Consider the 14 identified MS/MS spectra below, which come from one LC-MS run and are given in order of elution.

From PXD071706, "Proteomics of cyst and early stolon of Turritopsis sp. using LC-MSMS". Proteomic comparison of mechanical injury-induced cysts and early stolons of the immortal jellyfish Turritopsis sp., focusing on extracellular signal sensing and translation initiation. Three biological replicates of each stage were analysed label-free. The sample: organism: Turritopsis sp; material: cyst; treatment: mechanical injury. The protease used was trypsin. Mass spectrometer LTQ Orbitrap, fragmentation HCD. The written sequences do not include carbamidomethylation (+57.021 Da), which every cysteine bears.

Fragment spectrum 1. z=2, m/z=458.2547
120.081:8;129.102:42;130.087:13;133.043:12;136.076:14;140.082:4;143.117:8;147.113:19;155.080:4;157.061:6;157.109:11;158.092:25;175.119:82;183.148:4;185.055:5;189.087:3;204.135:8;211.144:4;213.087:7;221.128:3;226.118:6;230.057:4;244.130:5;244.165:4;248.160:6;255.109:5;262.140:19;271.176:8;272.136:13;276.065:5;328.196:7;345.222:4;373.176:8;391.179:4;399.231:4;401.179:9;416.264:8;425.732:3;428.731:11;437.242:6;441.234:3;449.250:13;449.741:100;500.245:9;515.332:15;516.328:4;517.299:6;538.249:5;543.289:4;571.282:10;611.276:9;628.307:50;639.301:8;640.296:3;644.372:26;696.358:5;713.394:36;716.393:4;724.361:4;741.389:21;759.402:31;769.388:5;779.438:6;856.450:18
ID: RDEVAGIR (0.99)
Precursor mass error: +1.6 ppm | Bonds covered: 7 of 7 | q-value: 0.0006 | Order not fixed by the main ion series: none
Labelled peaks:
449.741  precursor-NH3++
175.119  y1+
628.307  b6+
713.394  a7+
759.402  y7+
644.372  y6+
158.092  y1-NH3+
741.389  b7+
515.332  y5+
449.250  precursor-H2O++
272.136  b2+
157.109  y1-H2O+
571.282  b5+
611.276  b6-NH3+
401.179  b3+
500.245  b4+
416.264  y4+
271.176  y2-NH3+
328.196  y3-NH3+
255.109  b2-NH3+
345.222  y3+
724.361  b7-NH3+
543.289  a5+
399.231  y4-NH3+

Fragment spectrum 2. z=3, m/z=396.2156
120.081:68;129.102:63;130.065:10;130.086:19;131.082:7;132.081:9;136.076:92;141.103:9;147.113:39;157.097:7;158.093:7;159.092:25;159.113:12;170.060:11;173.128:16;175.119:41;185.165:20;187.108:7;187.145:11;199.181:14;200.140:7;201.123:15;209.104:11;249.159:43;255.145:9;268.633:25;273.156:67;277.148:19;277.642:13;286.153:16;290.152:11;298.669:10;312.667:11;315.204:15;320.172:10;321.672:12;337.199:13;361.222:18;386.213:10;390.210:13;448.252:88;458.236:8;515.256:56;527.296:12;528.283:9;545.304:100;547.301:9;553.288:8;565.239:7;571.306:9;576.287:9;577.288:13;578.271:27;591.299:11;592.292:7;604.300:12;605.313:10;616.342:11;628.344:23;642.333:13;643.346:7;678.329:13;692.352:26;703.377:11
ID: KAHFSAPSSVR (0.99)
Precursor mass error: -0.4 ppm | Bonds covered: 8 of 10 | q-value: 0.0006 | Order not fixed by the main ion series: K1-A2, S9-V10
Labelled peaks:
545.304  y5+
448.252  y4+
120.081  imm. F
273.156  y5++
175.119  y1+
277.148  b5-H2O++
361.222  y3+
286.153  b5++
277.642  b5-NH3++
390.210  precursor-H2O+++
642.333  b6+
337.199  b3+
527.296  y5-H2O+
159.113  int(SV-CO)
321.672  b6++
616.342  y6+
209.104  int(AH)
312.667  b6-H2O++
703.377  y7+
320.172  b3-NH3+
571.306  b5+
528.283  y5-NH3+
553.288  b5-H2O+
187.108  int(SV)
158.093  y1-NH3+
200.140  b2+

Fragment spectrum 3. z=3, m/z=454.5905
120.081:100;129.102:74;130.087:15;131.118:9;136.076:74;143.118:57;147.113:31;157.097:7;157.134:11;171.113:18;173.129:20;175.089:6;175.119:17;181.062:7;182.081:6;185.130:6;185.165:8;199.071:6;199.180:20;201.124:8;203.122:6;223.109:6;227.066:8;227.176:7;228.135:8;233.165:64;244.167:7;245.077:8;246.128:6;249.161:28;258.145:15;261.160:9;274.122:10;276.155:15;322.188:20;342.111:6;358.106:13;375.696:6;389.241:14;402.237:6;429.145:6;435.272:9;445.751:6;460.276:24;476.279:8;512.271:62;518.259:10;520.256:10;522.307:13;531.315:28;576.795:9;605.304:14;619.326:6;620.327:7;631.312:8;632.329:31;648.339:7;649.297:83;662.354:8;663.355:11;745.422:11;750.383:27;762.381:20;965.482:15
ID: DDIKKVMAAIEK picked at isotope +1 (0.90)
Bonds covered: 6 of 11 | Order not fixed by the main ion series: D1-V6
Labelled peaks:
129.102  y1-H2O+
147.113  y1+
531.315  y5+
460.276  y4+
258.145  y2-H2O+
130.087  y1-NH3+
276.155  y2+
389.241  y3+
663.355  y6+ isotope
662.354  y6+

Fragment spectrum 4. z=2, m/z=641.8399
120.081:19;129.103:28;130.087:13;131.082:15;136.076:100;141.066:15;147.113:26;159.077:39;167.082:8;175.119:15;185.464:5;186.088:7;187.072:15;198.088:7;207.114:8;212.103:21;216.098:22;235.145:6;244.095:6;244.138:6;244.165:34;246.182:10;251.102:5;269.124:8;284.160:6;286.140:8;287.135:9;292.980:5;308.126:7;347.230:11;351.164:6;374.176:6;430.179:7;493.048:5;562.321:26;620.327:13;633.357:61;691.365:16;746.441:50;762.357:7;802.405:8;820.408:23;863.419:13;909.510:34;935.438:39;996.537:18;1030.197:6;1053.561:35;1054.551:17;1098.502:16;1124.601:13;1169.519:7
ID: ASAGSYIASQTVK (0.99)
Precursor mass error: +6.8 ppm | Bonds covered: 10 of 12 | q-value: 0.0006 | Order not fixed by the main ion series: A1-S2, S9-Q10
Labelled peaks:
136.076  imm. Y
633.357  y6+
746.441  y7+
159.077  b2+
1053.561  y10+
909.510  y8+
129.103  y1-H2O+
562.321  y5+
147.113  y1+
216.098  int(SQ)
212.103  b3-H2O+
996.537  y9+
141.066  b2-H2O+
131.082  a2+
1124.601  y11+
130.087  y1-NH3+
347.230  y3+
246.182  y2+
287.135  b4+
269.124  b4-H2O+
308.126  int(GSY)
198.088  int(SQ-H2O)
251.102  int(SY)

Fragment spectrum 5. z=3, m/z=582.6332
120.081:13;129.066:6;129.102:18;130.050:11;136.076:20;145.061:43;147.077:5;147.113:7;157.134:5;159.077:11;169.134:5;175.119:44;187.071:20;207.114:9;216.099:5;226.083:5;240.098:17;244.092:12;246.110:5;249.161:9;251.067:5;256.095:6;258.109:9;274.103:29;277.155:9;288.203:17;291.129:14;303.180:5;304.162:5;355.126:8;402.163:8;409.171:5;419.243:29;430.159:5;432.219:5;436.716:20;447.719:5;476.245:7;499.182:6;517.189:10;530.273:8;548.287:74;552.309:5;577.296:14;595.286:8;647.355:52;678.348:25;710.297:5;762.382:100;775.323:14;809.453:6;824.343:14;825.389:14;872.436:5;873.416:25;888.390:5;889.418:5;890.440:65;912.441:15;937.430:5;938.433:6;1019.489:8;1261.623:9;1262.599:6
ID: INEKPQVINDYEAGR (0.90)
Precursor mass error: +1.9 ppm | Bonds covered: 8 of 14 | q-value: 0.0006 | Order not fixed by the main ion series: I1-K4, P5-V7, A13-G14
Labelled peaks:
175.119  y1+
136.076  imm. Y
824.343  y7+
1261.623  y11+
595.286  y5+
1019.489  y9-NH3+
938.433  y8+ isotope
809.453  b7+
937.430  y8+
710.297  y6+
432.219  y4+
303.180  y3+

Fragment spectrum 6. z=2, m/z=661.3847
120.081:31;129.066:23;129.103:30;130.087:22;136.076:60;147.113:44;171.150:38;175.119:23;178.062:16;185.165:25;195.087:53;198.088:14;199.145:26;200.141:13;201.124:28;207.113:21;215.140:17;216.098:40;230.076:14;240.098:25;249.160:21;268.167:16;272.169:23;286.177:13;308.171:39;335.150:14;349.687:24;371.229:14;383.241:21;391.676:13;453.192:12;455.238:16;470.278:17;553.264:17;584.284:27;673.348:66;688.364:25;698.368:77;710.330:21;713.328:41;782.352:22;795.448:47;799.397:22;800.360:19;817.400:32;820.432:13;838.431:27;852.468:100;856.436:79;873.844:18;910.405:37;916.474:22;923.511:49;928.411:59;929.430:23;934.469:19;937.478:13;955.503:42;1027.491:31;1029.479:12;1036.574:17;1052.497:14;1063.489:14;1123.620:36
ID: VVSLAGPVVNNPR (0.99)
Precursor mass error: +2.6 ppm | Bonds covered: 7 of 12 | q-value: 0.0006 | Order not fixed by the main ion series: P7-N11
Labelled peaks:
852.468  y8+
923.511  y9+
795.448  y7+
171.150  a2+
1123.620  y11+
199.145  b2+
272.169  y2+
175.119  y1+
268.167  b3-H2O+
371.229  int(VSLA)
286.177  b3+

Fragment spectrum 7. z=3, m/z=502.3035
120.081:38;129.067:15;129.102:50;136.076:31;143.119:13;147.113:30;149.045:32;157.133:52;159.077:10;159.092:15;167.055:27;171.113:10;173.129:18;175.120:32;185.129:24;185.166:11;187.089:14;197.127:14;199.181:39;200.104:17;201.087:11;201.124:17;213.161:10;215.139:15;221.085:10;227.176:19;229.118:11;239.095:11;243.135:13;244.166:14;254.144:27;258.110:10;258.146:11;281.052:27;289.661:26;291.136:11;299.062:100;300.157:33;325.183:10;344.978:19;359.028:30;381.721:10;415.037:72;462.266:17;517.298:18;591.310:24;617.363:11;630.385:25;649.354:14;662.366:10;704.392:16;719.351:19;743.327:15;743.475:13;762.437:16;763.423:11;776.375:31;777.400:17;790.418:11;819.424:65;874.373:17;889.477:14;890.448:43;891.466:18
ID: RVHNAALILAEGLK (0.99)
Precursor mass error: +0.1 ppm | Bonds covered: 7 of 13 | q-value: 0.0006 | Order not fixed by the main ion series: R1-N4, A10-L13
Labelled peaks:
129.102  y1-H2O+
120.081  b2-NH3++
147.113  y1+
254.144  b4++
289.661  b5++
630.385  y6+
517.298  y5+
762.437  b7+
649.354  b6+
743.475  y7+
381.721  b7++
325.183  b6++

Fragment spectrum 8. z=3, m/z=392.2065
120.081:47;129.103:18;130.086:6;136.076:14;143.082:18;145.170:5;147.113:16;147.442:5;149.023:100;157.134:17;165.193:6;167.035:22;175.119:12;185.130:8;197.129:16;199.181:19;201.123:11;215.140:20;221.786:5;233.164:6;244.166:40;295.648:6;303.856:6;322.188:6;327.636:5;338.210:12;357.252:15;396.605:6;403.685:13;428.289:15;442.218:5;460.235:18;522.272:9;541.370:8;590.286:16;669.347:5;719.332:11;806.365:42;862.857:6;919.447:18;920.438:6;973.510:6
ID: AAILSEMHFR (0.99)
Precursor mass error: +1.0 ppm | Bonds covered: 7 of 9 | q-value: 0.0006 | Order not fixed by the main ion series: M7-H8
Labelled peaks:
120.081  imm. F
806.365  y6+
919.447  y7+
143.082  b2+
590.286  y4+
403.685  y6++
175.119  y1+
719.332  y5+
295.648  y4++
322.188  y2+
442.218  y3-NH3+

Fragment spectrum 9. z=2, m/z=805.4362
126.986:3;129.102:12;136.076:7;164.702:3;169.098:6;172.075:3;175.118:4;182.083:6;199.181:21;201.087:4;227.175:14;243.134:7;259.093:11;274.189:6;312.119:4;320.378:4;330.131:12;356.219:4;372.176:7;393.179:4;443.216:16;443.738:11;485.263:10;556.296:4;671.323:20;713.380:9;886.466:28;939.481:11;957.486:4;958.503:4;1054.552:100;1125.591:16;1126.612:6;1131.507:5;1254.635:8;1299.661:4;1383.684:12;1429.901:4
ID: IIEEAPAPGLTDEVR (0.90)
Precursor mass error: +13.6 ppm | Bonds covered: 8 of 14 | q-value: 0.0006 | Order not fixed by the main ion series: P8-E13
Labelled peaks:
1054.552  y10+
886.466  y8+
199.181  a2+
1125.591  y11+
443.216  int(IEEA)
227.175  b2+
1383.684  y13+
330.131  int(EEA)
443.738  y8++
939.481  y9-H2O+
259.093  int(EE)
485.263  b4+
1254.635  y12+
243.134  int(IE)
372.176  int(IEE)
169.098  int(AP)
274.189  y2+
957.486  y9+
175.118  y1+
312.119  int(EEA-H2O)
556.296  b5+
356.219  b3+
201.087  int(EA)

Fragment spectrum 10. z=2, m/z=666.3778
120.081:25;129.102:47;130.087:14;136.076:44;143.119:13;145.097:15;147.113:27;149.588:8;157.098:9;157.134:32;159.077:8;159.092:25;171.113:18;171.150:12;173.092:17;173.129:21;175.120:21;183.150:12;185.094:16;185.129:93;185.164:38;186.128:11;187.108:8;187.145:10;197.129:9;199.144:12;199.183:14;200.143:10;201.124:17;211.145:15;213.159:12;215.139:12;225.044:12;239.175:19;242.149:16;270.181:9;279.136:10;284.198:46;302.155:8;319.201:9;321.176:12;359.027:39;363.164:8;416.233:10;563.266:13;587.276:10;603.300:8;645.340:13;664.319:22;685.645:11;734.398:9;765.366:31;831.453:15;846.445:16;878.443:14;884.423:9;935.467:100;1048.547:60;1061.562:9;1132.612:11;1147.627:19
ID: IAVIGLTTEDTAK (0.99)
Precursor mass error: +5.0 ppm | Bonds covered: 9 of 12 | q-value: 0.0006 | Order not fixed by the main ion series: I1-A2, E9-D10, T11-A12
Labelled peaks:
935.467  y9+
185.129  b2+
1048.547  y10+
129.102  y1-H2O+
284.198  b3+
185.164  int(VI-CO)
157.134  a2+
765.366  y7+
147.113  y1+
664.319  y6+
1147.627  y11+
171.113  int(AV)
201.124  y2-NH3+
173.092  int(TA)
145.097  int(TA-CO)
878.443  y8+
130.087  y1-NH3+
563.266  y5+
143.119  int(AV-CO)
213.159  int(VI)
215.139  int(LT)
187.145  int(LT-CO)
319.201  y3+
197.129  int(LT-H2O)
270.181  int(VIG)

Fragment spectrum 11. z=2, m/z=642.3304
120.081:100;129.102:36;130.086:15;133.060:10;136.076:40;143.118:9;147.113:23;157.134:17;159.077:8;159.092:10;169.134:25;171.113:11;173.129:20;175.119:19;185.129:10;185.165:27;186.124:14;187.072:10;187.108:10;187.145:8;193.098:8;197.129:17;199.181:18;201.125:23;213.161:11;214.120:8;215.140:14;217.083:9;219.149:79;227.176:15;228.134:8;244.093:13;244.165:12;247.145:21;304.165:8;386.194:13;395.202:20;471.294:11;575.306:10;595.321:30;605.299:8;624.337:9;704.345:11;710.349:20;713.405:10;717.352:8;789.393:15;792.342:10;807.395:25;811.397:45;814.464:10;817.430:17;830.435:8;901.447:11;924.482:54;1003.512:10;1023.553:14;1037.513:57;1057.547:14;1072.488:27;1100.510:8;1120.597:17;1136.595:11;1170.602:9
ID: FVGYLEEEAVK (0.99)
Precursor mass error: +1.3 ppm | Bonds covered: 7 of 10 | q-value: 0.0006 | Order not fixed by the main ion series: E7-V10
Labelled peaks:
120.081  imm. F
219.149  a2+
1037.513  y9+
136.076  imm. Y
129.102  y1-H2O+
147.113  y1+
247.145  b2+
817.430  y7+
130.086  y1-NH3+
1136.595  y10+
704.345  y6+
575.306  y5+
304.165  b3+

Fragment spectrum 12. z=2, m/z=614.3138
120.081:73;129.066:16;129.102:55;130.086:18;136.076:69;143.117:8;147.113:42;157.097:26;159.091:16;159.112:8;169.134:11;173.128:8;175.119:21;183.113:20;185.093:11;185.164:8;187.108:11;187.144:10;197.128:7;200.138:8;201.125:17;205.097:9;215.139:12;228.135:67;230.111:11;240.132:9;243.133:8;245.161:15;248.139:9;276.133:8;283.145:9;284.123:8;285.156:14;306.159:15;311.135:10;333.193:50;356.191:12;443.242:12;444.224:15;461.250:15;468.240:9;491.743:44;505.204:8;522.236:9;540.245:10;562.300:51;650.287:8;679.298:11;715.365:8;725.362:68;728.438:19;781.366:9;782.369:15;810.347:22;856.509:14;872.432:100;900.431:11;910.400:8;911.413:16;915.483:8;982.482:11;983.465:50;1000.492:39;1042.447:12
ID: AGVQFYTQWK (0.99)
Precursor mass error: +3.8 ppm | Bonds covered: 8 of 9 | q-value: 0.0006 | Order not fixed by the main ion series: A1-G2
Labelled peaks:
872.432  y6+
120.081  imm. F
136.076  imm. Y
725.362  y5+
228.135  b3+
129.102  y1-H2O+
562.300  y4+
983.465  y7-NH3+
333.193  y2+
491.743  y7-H2O++
147.113  y1+
1000.492  y7+
157.097  int(GV)
130.086  y1-NH3+
159.091  imm. W
129.066  b2+
461.250  y3+
444.224  y3-NH3+
285.156  int(GVQ)
356.191  b4+
443.242  y3-H2O+
982.482  y7-H2O+
540.245  int(QFYT)
248.139  int(QF-CO)
276.133  int(QF)
200.138  a3+

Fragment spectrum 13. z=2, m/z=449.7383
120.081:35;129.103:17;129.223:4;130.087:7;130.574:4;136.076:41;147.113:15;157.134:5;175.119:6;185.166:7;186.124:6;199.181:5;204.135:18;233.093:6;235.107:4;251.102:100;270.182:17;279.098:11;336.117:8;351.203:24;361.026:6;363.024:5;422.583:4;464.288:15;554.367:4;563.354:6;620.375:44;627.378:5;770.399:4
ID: DYGVLFGK (0.99)
Precursor mass error: +2.7 ppm | Bonds covered: 6 of 7 | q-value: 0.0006 | Order not fixed by the main ion series: D1-Y2
Labelled peaks:
251.102  a2+
620.375  y6+
136.076  imm. Y
120.081  imm. F
351.203  y3+
204.135  y2+
129.103  y1-H2O+
270.182  int(GVL)
464.288  y4+
147.113  y1+
279.098  b2+
336.117  b3+
130.087  y1-NH3+
186.124  y2-H2O+
563.354  y5+

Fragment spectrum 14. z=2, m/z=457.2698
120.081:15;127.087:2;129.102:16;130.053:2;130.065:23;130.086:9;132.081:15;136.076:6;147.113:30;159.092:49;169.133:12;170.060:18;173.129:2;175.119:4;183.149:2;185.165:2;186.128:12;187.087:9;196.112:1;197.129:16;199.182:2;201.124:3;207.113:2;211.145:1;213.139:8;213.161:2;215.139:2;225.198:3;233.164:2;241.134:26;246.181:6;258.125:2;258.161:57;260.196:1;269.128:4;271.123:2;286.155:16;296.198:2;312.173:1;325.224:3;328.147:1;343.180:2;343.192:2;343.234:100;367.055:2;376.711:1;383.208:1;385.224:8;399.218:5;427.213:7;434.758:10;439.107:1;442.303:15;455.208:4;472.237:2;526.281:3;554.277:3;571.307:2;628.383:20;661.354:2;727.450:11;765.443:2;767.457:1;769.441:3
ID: WVWVPVK (0.99)
Precursor mass error: +3.2 ppm | Bonds covered: 6 of 6 | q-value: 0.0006 | Order not fixed by the main ion series: none
Labelled peaks:
343.234  y3+
258.161  a2+
159.092  imm. W
147.113  y1+
628.383  y5+
129.102  y1-H2O+
286.155  b2+
197.129  int(VP)
442.303  y4+
169.133  int(VP-CO)
727.450  y6+
130.086  y1-NH3+
385.224  int(VWV)
213.139  y4-NH3++
246.181  y2+
325.224  y3-H2O+
296.198  int(VPV)
571.307  b4+
472.237  b3+
383.208  int(WVP)